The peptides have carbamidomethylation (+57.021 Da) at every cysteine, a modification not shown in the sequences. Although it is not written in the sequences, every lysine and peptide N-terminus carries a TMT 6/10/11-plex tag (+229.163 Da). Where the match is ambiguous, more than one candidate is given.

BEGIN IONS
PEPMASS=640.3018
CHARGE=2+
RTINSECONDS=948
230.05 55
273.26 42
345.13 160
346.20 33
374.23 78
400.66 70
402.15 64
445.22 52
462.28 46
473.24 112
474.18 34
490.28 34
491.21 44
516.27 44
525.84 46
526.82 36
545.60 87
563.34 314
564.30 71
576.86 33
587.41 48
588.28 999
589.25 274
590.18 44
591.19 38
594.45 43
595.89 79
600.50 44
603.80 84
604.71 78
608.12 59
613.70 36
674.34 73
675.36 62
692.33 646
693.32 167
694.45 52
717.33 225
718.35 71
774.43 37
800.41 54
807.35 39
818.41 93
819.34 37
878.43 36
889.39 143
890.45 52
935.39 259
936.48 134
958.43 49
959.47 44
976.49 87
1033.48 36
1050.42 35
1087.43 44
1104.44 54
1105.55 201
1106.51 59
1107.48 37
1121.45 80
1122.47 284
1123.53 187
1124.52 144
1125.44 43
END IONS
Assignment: DGADETASER
Reliability: high
Lower-ranked matches: none
Elemental formula: C47[13C]4H83N14[15N]O23
Calculated mass: 1278.5891 Da
Bonds covered: 9 of 9
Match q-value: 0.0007
Order taken from the database: none
Peaks accounted for: 462.28 y4 | 563.34 y5 | 692.33 y6 | 807.35 y7 | 878.43 y8 | 935.39 y9 | 345.13 b1 | 402.15 b2 | 473.24 b3 | 588.28 b4 | 717.33 b5 | 818.41 b6 | 889.39 b7 | 976.49 b8 | 1105.55 b9 | 674.34 y6-H2O | 800.41 b6-H2O | 958.43 b8-H2O | 1087.43 b9-H2O | 474.18 b3 M+1 | 564.30 y5 M+1 | 589.25 b4 M+1 | 693.32 y6 M+1 | 718.35 b5 M+1 | 819.34 b6 M+1 | 890.45 b7 M+1 | 936.48 y9 M+1 | 1106.51 b9 M+1

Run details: The specimen is from Pelagomonas calceolata. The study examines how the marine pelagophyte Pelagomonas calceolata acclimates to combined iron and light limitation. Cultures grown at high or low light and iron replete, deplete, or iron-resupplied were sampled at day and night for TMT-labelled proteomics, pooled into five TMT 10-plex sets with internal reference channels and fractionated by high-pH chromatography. Experimental condition: strain: CCMP1756; material: cells; medium: Aquil synthetic seawater; mixed conditions: iron replete, deplete and resupply at high and low light, day and night, plus pooled reference; fraction: 3. Cleaved with trypsin. Fragmentation was carried out by CID, with LTQ Orbitrap Velos as the instrument. Fragments were measured at unit resolution, so match them within 0.5 m/z.